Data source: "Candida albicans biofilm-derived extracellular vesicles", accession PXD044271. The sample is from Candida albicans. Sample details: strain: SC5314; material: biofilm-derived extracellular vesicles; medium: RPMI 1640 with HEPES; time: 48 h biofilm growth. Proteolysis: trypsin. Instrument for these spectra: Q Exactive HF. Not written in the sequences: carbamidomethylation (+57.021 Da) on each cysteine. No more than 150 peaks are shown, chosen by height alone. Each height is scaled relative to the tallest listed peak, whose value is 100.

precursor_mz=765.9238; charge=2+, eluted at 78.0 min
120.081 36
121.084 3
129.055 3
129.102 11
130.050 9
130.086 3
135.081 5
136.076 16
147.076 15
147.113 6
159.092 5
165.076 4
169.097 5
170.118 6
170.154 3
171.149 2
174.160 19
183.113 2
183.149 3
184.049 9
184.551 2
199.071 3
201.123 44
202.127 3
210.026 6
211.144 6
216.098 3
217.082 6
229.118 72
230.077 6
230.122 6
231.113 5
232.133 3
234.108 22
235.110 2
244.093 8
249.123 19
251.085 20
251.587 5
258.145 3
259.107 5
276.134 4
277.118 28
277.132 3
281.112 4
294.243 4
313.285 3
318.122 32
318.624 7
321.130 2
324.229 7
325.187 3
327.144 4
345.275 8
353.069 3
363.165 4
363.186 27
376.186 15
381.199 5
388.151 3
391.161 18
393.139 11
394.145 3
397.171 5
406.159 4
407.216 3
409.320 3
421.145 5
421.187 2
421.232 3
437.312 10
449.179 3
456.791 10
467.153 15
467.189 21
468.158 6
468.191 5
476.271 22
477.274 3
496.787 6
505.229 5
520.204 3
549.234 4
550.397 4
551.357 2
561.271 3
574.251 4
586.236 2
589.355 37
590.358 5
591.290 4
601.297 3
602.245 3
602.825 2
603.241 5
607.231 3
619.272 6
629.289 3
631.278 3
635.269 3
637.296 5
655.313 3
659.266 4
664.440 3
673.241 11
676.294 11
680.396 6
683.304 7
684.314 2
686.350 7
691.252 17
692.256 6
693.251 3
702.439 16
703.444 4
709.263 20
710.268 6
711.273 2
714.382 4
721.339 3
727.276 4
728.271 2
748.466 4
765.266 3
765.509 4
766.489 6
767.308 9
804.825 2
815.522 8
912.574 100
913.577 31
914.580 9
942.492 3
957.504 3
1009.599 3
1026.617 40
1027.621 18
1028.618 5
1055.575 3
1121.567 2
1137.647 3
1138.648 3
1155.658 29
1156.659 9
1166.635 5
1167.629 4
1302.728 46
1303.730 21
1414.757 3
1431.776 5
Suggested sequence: VEFENPLILLSEK
Confidence: almost certain
PTMs: none
Calculated mass: 1529.8341 Da
Precursor error: -0.7 ppm
From protein: Heat shock protein 60, mitochondrial (HSP60, O74261)
Matched peaks:
m/z 912.574: y8
m/z 229.118: b2
m/z 1302.728: y11
m/z 201.123: a2
m/z 1026.617: y9
m/z 589.355: y5
m/z 120.081: Imm-F
m/z 913.577: y8 isotope
m/z 1155.658: y10
m/z 277.118: int(EF)
m/z 363.186: y3
m/z 476.271: y4
m/z 1303.730: y11 isotope
m/z 249.123: int(EF-CO)
m/z 391.161: int(FEN)
m/z 1027.621: y9 isotope
m/z 702.439: y6
m/z 376.186: b3
m/z 129.102: y1-H2O
m/z 437.312: int(PLIL)
m/z 456.791: y8++
m/z 1156.659: y10 isotope
m/z 914.580: y8 2nd isotope
m/z 815.522: y7
m/z 244.093: int(EN)
m/z 324.229: int(PLI)
m/z 217.082: int(SE)
m/z 147.113: y1
m/z 619.272: b5
m/z 211.144: int(PL)
m/z 230.122: b2 isotope
m/z 1431.776: y12
m/z 505.229: b4
m/z 1028.618: y9 2nd isotope
m/z 590.358: y5 isotope
m/z 259.107: int(EF-H2O)
m/z 550.397: int(PLILL)
m/z 406.159: int(EFE)
m/z 703.444: y6 isotope
m/z 942.492: b8
m/z 258.145: y2-H2O
m/z 325.187: int(NPL)
m/z 216.098: int(EN-CO)
m/z 183.149: int(PL-CO)
m/z 602.245: b5-NH3
m/z 199.071: int(SE-H2O)
m/z 1138.648: y10-H2O isotope
m/z 388.151: int(EFE-H2O)
m/z 1137.647: y10-H2O
m/z 130.086: y1-NH3
m/z 1009.599: y9-NH3
m/z 202.127: a2 isotope
m/z 477.274: y4 isotope
m/z 1055.575: b9
m/z 520.204: int(EFEN)
m/z 121.084: Imm-F isotope